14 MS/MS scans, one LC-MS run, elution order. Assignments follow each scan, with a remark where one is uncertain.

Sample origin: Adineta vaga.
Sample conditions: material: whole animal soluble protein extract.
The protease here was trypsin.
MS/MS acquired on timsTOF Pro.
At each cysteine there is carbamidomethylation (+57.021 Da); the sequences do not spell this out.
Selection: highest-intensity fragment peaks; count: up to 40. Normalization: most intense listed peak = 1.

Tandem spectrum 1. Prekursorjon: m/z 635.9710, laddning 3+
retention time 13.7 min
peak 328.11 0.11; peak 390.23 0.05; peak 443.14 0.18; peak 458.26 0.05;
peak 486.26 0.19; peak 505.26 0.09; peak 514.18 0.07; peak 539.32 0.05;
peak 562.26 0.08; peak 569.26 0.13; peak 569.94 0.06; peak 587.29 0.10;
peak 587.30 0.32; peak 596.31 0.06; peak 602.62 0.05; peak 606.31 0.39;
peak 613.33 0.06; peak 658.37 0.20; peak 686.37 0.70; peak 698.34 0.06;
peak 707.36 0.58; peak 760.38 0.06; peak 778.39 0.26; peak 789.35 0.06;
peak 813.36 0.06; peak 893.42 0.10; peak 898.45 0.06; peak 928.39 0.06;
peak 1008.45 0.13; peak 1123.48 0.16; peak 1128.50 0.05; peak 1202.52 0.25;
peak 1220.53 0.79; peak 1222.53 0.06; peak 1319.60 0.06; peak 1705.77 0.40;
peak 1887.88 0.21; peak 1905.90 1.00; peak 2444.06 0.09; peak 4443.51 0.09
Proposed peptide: TVKEEVPDDDATTDDKK
Est. probability: 0.99
Alternatives: none
Modified residues: none
Molecular formula: C78H128N20O35
Monoisotopic mass: 1904.8851 Da
Backbone bonds with an ion: 13 of 16
Observed mass: 1904.891 Da
Peak assignments: 390.23 [y(3)+] | 443.14 [internal PDDD] | 458.26 [b(4)+] | 486.26 [internal VKEE] | 505.26 [y(4)+] | 514.18 [internal PDDDA] | 569.26 [y(15)+++] | 587.30 [b(5)+] | 606.31 [y(5)+] | 686.37 [b(6)+] | 707.36 [y(6)+] | 760.38 [y(7)-H2O+] | 778.39 [y(7)+] | 789.35 [y(14)++] | 893.42 [y(8)+] | 898.45 [b(8)+] | 1008.45 [y(9)+] | 1123.48 [y(10)+] | 1128.50 [b(10)+] | 1202.52 [y(11)-H2O+] | 1220.53 [y(11)+] | 1319.60 [y(12)+] | 1705.77 [y(15)+] | 1905.90 [parent+]

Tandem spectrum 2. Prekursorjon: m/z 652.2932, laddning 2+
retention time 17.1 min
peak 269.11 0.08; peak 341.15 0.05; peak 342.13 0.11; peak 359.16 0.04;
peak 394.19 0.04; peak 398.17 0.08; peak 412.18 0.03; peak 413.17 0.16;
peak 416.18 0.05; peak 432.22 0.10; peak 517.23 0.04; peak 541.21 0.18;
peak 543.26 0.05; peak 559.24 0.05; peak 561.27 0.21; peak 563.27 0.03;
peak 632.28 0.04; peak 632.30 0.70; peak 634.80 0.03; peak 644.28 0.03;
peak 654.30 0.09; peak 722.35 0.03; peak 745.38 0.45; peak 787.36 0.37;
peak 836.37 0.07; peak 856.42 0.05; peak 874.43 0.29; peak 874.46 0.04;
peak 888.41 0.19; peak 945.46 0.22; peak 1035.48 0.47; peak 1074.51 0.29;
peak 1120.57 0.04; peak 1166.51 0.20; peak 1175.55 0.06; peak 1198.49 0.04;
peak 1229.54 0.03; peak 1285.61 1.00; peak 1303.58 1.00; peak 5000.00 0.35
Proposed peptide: HMFTPEEEQR
Est. probability: 0.99
Alternatives: none
Modified residues: none
Molecular formula: C55H82N16O19S
Monoisotopic mass: 1302.5663 Da
Backbone bonds with an ion: 6 of 9
Observed mass: 1302.572 Da
Peak assignments: 269.11 [b(2)+] | 394.19 [y(6)++] | 398.17 [b(3)-H2O+] | 416.18 [b(3)+] | 432.22 [y(3)+] | 517.23 [b(4)+] | 543.26 [y(4)-H2O+] | 561.27 [y(4)+] | 787.36 [y(6)+] | 888.41 [y(7)+] | 1035.48 [y(8)+] | 1166.51 [y(9)+] | 1303.58 [parent+]
Probable co-eluting peptide: QTEAEIAEQER (2+), giving 359.16 [b(3)+] | 559.24 [b(5)+] | 632.30 [y(5)+] | 745.38 [y(6)+] | 874.43 [y(7)+] | 945.46 [y(8)+] | 1074.51 [y(9)+]

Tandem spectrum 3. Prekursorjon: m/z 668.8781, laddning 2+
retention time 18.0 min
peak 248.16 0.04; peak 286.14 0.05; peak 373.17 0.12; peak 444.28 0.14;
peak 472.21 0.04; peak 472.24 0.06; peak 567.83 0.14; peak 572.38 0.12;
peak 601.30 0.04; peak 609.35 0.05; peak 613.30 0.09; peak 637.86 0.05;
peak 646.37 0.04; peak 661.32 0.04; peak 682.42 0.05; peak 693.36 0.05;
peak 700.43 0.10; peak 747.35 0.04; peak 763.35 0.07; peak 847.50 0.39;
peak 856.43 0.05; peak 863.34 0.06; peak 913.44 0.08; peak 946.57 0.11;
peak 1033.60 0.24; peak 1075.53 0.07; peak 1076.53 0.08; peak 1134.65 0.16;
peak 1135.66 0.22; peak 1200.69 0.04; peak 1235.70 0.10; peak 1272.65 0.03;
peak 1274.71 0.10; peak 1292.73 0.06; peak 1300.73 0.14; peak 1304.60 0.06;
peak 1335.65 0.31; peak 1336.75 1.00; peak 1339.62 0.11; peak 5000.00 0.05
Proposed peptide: TTTSVFQKPVTK
Est. probability: 0.99
Alternatives: none
Modified residues: none
Molecular formula: C60H101N15O19
Monoisotopic mass: 1335.7398 Da
Backbone bonds with an ion: 9 of 11
Observed mass: 1335.742 Da
Peak assignments: 248.16 [y(2)+] | 286.14 [b(3)-H2O+] | 373.17 [b(4)-H2O+] | 444.28 [y(4)+] | 472.24 [b(5)-H2O+] | 567.83 [y(10)++] | 572.38 [y(5)+] | 609.35 [y(11)-H2O++] | 682.42 [y(6)-H2O+] | 700.43 [y(6)+] | 847.50 [y(7)+] | 946.57 [y(8)+] | 1033.60 [y(9)+] | 1134.65 [y(10)+] | 1135.66 [y(10)+ isotope] | 1235.70 [y(11)+] | 1336.75 [parent+]

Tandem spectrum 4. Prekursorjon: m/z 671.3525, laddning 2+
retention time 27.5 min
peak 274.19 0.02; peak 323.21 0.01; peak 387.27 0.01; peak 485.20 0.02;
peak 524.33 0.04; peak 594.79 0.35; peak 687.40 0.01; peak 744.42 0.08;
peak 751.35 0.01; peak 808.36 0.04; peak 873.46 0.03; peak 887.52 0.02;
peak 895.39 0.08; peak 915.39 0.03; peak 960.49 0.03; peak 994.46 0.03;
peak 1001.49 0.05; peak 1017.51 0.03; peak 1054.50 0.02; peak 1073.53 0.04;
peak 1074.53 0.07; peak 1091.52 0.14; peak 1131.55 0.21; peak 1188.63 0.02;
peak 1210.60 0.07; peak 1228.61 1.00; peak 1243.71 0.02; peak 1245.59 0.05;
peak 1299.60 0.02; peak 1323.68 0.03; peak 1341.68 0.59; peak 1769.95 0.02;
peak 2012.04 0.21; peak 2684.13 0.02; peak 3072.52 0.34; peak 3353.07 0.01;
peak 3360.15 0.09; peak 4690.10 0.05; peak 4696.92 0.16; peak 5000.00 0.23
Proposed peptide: IPGGGSEGYHVLR
Est. probability: 0.99
Alternatives: none
Modified residues: none
Molecular formula: C59H92N18O18
Monoisotopic mass: 1340.6837 Da
Backbone bonds with an ion: 11 of 12
Observed mass: 1340.690 Da
Peak assignments: 387.27 [y(3)+] | 524.33 [y(4)+] | 687.40 [y(5)+] | 744.42 [y(6)+] | 873.46 [y(7)+] | 960.49 [y(8)+] | 1017.51 [y(9)+] | 1054.50 [b(11)+] | 1074.53 [y(10)+] | 1131.55 [y(11)+] | 1210.60 [y(12)-H2O+] | 1228.61 [y(12)+]

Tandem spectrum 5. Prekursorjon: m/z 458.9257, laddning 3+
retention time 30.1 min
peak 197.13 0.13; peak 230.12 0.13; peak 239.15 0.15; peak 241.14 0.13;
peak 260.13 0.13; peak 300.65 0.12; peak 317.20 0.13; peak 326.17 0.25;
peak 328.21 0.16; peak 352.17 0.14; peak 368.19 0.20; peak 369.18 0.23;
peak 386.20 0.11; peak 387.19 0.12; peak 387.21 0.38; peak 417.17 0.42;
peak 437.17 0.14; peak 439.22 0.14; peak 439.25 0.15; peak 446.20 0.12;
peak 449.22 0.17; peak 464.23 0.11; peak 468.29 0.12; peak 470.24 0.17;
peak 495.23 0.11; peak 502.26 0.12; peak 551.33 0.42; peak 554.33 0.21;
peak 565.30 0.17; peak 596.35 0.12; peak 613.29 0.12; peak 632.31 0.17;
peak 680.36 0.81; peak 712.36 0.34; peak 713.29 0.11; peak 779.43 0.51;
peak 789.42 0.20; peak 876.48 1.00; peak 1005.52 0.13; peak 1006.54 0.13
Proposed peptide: LQKEPVEGFTVK
Est. probability: 0.99
Alternatives: none
Modified residues: none
Molecular formula: C63H103N15O19
Monoisotopic mass: 1373.7555 Da
Backbone bonds with an ion: 5 of 11
Observed mass: 1373.755 Da
Peak assignments: 241.14 [b(4)-H2O++] | 326.17 [internal EPV] | 565.30 [b(10)++] | 596.35 [b(5)+] | 680.36 [y(6)+] | 779.43 [y(7)+] | 876.48 [y(8)+] | 1005.52 [y(9)+]

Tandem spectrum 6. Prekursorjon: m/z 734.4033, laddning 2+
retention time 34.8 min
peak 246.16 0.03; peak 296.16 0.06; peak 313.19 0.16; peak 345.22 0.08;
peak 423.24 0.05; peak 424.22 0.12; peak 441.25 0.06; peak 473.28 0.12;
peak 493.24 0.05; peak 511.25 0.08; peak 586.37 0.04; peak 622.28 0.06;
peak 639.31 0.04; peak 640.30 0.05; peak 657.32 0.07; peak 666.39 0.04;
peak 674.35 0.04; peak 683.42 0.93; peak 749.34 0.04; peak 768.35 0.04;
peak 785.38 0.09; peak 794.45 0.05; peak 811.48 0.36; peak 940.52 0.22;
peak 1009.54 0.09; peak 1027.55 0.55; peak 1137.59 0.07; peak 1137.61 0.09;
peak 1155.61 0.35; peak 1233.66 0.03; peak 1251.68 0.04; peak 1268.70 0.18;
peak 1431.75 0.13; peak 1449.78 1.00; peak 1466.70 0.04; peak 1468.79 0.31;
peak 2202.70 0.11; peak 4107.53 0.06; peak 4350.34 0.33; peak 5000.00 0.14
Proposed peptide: QALQSEQPLQVAR
Est. probability: 0.99
Alternatives: none
Modified residues: none
Molecular formula: C62H106N20O21
Monoisotopic mass: 1466.7841 Da
Backbone bonds with an ion: 10 of 12
Observed mass: 1466.792 Da
Peak assignments: 246.16 [y(2)+] | 296.16 [b(3)-NH3+] | 313.19 [b(3)+] | 345.22 [y(3)+] | 423.24 [b(4)-H2O+] | 424.22 [b(4)-NH3+] | 441.25 [b(4)+] | 473.28 [y(4)+] | 511.25 [b(5)-NH3+] | 586.37 [y(5)+] | 639.31 [b(6)-H2O+] | 640.30 [b(6)-NH3+] | 657.32 [b(6)+] | 666.39 [y(6)-NH3+] | 683.42 [y(6)+] | 768.35 [b(7)-NH3+] | 785.38 [b(7)+] | 794.45 [y(7)-NH3+] | 811.48 [y(7)+] | 940.52 [y(8)+] | 1009.54 [y(9)-H2O+] | 1027.55 [y(9)+] | 1137.61 [y(10)-H2O+] | 1155.61 [y(10)+] | 1251.68 [y(11)-NH3+] | 1268.70 [y(11)+]

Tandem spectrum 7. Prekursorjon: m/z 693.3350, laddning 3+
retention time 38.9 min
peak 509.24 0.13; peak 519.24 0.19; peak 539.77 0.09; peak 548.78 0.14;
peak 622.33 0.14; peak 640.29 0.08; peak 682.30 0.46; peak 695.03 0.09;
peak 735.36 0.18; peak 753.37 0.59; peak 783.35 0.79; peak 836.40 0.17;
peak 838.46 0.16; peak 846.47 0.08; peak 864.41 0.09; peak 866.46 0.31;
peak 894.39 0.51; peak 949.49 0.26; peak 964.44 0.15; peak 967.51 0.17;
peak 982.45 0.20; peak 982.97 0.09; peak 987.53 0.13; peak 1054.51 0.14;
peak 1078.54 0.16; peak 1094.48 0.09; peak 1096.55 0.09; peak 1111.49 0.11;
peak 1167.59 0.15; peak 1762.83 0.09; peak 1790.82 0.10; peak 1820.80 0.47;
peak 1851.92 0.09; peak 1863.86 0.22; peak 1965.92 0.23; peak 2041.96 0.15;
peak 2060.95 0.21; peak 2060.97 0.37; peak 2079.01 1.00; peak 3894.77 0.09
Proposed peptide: ITAAHQMLTEAQTYDEQK
Est. probability: 0.99
Alternatives: none
Modified residues: none
Molecular formula: C88H140N24O32S
Monoisotopic mass: 2076.9786 Da
Backbone bonds with an ion: 10 of 17
Observed mass: 2076.983 Da
Peak assignments: 519.24 [y(4)+] | 539.77 [b(10)-H2O++] | 548.78 [b(10)++] | 622.33 [b(6)+] | 682.30 [y(5)+] | 735.36 [b(7)-H2O+] | 753.37 [b(7)+] | 783.35 [y(6)+] | 838.46 [a(8)+] | 866.46 [b(8)+] | 894.39 [y(7)-NH3+] | 949.49 [b(9)-H2O+] | 964.44 [y(8)-H2O+] | 967.51 [b(9)+] | 982.45 [y(8)+] | 1078.54 [b(10)-H2O+] | 1096.55 [b(10)+] | 1111.49 [y(9)+] | 1167.59 [b(11)+] | 1863.86 [y(16)+]

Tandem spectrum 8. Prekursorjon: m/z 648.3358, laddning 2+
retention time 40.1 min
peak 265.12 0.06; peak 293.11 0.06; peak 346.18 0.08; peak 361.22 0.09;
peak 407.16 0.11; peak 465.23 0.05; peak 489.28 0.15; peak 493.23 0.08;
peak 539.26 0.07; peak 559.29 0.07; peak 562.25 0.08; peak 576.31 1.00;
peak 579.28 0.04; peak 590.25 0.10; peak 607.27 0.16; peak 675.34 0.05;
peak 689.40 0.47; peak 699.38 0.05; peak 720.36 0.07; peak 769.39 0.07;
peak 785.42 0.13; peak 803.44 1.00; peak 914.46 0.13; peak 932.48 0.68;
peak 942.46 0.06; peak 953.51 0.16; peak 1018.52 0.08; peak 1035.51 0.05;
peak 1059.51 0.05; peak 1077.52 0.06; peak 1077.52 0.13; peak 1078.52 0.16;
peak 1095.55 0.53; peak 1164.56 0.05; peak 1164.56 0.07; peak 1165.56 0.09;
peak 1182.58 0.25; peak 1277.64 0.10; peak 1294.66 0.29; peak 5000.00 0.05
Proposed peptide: LSYENLSQSVR
Est. probability: 0.99
Alternatives: none
Modified residues: none
Molecular formula: C55H90N16O20
Monoisotopic mass: 1294.6517 Da
Backbone bonds with an ion: 8 of 10
Observed mass: 1294.657 Da
Peak assignments: 265.12 [internal YE-CO] | 293.11 [internal YE] | 346.18 [b(3)-H2O+] | 361.22 [y(3)+] | 407.16 [internal YEN] | 465.23 [a(4)+] | 489.28 [y(4)+] | 493.23 [b(4)+] | 559.29 [y(5)-NH3+] | 576.31 [y(5)+] | 579.28 [a(5)+] | 590.25 [b(5)-NH3+] | 607.27 [b(5)+] | 689.40 [y(6)+] | 720.36 [b(6)+] | 803.44 [y(7)+] | 914.46 [y(8)-H2O+] | 932.48 [y(8)+] | 1078.52 [y(9)-NH3+] | 1095.55 [y(9)+] | 1164.56 [y(10)-H2O+] | 1165.56 [y(10)-H2O+ isotope] | 1182.58 [y(10)+]

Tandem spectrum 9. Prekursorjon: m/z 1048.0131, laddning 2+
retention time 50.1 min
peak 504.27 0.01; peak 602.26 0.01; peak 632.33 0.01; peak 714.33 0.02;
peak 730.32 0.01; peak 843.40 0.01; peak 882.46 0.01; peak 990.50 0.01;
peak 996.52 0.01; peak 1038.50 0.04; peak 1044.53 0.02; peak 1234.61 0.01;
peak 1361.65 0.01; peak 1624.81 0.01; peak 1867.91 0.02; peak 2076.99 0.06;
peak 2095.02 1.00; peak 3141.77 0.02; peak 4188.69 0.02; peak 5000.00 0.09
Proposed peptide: DINQMQLQQNHLQDELK
Est. probability: 0.90
Alternatives: none
Modified residues: none
Molecular formula: C87H143N27O31S
Monoisotopic mass: 2094.0164 Da
Backbone bonds with an ion: 9 of 16
Observed mass: 2094.012 Da
Peak assignments: 504.27 [y(4)+] | 602.26 [b(5)+] | 632.33 [y(5)+] | 730.32 [b(6)+] | 843.40 [b(7)+] | 882.46 [y(7)+] | 990.50 [y(16)++] | 996.52 [y(8)+] | 1234.61 [y(10)-H2O+] | 1624.81 [y(13)+] | 2095.02 [parent+]

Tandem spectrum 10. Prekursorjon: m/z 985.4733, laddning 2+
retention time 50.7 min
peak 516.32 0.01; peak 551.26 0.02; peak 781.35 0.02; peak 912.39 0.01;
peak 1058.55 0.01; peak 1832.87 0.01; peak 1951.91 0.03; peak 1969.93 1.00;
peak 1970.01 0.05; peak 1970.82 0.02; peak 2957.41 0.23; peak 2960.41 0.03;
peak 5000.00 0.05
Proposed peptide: HQDAVTEMGEQIDQLQK
Est. probability: 0.90
Alternatives: none
Modified residues: none
Molecular formula: C81H132N24O31S
Monoisotopic mass: 1968.9211 Da
Backbone bonds with an ion: 5 of 16
Observed mass: 1968.932 Da
Peak assignments: 516.32 [y(4)+] | 551.26 [b(5)+] | 781.35 [b(7)+] | 912.39 [b(8)+] | 1058.55 [y(9)+] | 1832.87 [y(16)+] | 1969.93 [parent+]

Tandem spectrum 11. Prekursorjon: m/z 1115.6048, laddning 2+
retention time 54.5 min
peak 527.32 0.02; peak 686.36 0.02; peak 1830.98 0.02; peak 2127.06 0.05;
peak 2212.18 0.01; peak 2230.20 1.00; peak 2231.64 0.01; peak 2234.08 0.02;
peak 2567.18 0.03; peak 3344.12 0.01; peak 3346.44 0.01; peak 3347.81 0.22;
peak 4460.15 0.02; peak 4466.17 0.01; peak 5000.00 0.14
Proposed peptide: LGLDKPSVNQIELHPWQQK
Est. probability: 0.60
Alternatives: none
Observed mass: 2229.195 Da
Peak assignments: 527.32 [b(5)+] | 686.36 [y(5)+] | 2230.20 [parent+]

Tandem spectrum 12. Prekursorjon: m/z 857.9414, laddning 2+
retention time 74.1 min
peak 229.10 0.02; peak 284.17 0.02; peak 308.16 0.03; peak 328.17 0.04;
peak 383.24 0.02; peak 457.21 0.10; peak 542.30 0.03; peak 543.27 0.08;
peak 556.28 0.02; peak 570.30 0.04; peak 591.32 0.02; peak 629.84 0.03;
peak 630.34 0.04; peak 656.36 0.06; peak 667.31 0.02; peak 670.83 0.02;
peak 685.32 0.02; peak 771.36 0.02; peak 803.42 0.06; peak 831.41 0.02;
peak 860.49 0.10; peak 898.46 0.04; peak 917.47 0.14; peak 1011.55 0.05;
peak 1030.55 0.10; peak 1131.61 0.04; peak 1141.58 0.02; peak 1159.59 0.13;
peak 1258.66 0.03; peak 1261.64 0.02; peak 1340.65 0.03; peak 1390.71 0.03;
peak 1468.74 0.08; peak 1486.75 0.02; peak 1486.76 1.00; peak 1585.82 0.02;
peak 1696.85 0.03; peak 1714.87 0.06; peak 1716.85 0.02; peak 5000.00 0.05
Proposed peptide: EVPMVEINFLCVHK
Est. probability: 0.99
Alternatives: none
Modified residues: only the fixed ones
Molecular formula: C77H123N19O21S2
Monoisotopic mass: 1713.8582 Da
Backbone bonds with an ion: 11 of 13
Observed mass: 1713.868 Da
Peak assignments: 229.10 [internal PM] | 284.17 [y(2)+] | 308.16 [b(3)-H2O+] | 328.17 [internal VPM] | 383.24 [y(3)+] | 457.21 [b(4)+] | 543.27 [y(4)+] | 556.28 [b(5)+] | 570.30 [internal PMVEI] | 629.84 [y(10)++] | 630.34 [y(10)++ isotope] | 656.36 [y(5)+] | 667.31 [b(6)-H2O+] | 685.32 [b(6)+] | 803.42 [y(6)+] | 917.47 [y(7)+] | 1030.55 [y(8)+] | 1141.58 [y(9)-H2O+] | 1159.59 [y(9)+] | 1258.66 [y(10)+] | 1468.74 [y(12)-H2O+] | 1486.76 [y(12)+] | 1585.82 [y(13)+] | 1714.87 [parent+]

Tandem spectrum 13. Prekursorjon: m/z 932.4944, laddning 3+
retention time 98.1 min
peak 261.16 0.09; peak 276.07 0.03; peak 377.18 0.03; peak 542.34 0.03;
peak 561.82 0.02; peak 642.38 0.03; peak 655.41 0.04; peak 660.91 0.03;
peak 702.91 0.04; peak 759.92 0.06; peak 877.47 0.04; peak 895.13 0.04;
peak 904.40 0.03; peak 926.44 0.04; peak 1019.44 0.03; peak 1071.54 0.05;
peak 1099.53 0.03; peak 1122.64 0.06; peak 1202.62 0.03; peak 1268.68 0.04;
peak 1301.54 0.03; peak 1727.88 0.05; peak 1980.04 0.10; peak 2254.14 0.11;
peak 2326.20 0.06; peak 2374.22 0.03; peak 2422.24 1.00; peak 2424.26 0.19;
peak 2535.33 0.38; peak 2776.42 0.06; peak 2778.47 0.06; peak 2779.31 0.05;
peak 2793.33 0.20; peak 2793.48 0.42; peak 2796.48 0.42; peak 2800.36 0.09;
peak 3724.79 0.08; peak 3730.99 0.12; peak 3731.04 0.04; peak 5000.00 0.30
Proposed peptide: LFLPALCDIFSDPLAPTHVLEVTAR
Est. probability: 0.90
Alternatives: none
Modified residues: only the fixed ones
Molecular formula: C129H203N31O36S
Monoisotopic mass: 2794.4728 Da
Backbone bonds with an ion: 6 of 24
Observed mass: 2794.461 Da
Peak assignments: 261.16 [b(2)+] | 542.34 [b(5)+] | 561.82 [y(10)++] | 655.41 [b(6)+] | 759.92 [y(14)++] | 1122.64 [y(10)+] | 1202.62 [y(22)-H2O++] | 2254.14 [y(20)+] | 2422.24 [y(22)+] | 2535.33 [y(23)+]

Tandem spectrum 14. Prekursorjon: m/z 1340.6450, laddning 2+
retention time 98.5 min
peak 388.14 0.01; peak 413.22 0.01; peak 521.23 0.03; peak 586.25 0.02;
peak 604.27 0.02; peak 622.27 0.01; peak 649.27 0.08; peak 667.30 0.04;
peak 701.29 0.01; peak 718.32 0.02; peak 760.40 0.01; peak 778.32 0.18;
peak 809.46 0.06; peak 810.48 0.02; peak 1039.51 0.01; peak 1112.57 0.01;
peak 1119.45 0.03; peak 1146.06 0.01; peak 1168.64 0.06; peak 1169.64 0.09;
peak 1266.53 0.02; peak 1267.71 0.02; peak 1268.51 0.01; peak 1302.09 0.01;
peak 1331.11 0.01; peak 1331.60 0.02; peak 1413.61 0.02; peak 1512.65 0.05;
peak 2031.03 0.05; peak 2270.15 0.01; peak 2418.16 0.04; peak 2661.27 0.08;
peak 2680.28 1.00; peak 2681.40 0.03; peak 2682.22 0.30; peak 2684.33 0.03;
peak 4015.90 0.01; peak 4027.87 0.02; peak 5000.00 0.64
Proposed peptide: YVEEEQPEDFFVPYVWTLVYK
Est. probability: 0.90
Alternatives: none
Modified residues: none
Molecular formula: C131H178N24O37
Monoisotopic mass: 2679.2785 Da
Backbone bonds with an ion: 9 of 20
Observed mass: 2679.275 Da
Peak assignments: 521.23 [b(4)+] | 778.32 [b(6)+] | 809.46 [y(6)+] | 1119.45 [b(9)+] | 1168.64 [y(9)+] | 1266.53 [b(10)+] | 1267.71 [y(10)+] | 1512.65 [b(12)+] | 2031.03 [y(16)+] | 2418.16 [y(19)+] | 2680.28 [parent+]